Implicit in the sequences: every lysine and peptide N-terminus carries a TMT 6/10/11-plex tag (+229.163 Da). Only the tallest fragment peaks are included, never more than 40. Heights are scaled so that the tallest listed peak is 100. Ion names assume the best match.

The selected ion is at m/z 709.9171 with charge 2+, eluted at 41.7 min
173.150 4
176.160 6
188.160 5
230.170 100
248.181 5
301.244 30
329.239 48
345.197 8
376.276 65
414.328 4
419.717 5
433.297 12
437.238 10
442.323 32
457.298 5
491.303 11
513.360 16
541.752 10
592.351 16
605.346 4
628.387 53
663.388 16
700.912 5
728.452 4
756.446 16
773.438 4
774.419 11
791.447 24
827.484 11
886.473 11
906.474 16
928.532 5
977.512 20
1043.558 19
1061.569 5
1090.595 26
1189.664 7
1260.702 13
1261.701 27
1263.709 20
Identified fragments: intact tag at 230.170 | y1+ at 376.276 | b4+ at 628.387 | b1+ at 329.239 | b2+ at 442.323 | a1+ at 301.244 | y8+ at 1090.595 | y5+ at 791.447 | y7+ at 977.512 | b8+ at 1043.558 | y4+ at 663.388 | b3+ at 513.360 | b5+ at 756.446 | y6+ at 906.474 | y3+ at 592.351 | b6+ at 827.484 | y2+ at 491.303 | y5-NH3+ at 774.419 | precursor-H2O++ at 700.912 | b7+ at 928.532 | y5-H2O+ at 773.438 | a2+ at 414.328 | a5+ at 728.452
Putative IDs:
- VLADQATDK, high, 99%
Mods: only the fixed ones
Monoisotopic mass: 1417.8182 Da
Backbone bonds with an ion: 8 of 8
Taxon: Drosophila melanogaster
Residues the ladder does not order: none

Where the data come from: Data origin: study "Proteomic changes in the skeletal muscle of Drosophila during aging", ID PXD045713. The origin of the sample is Drosophila melanogaster. Conditions of this sample: run type: fraction series; strain: w1118; material: thorax (skeletal muscle), male; mixed conditions: age 1 week and 8 weeks; fraction: 15. Enzymatic digestion was performed using trypsin. MS instrument: Orbitrap Fusion | fragmentation: HCD.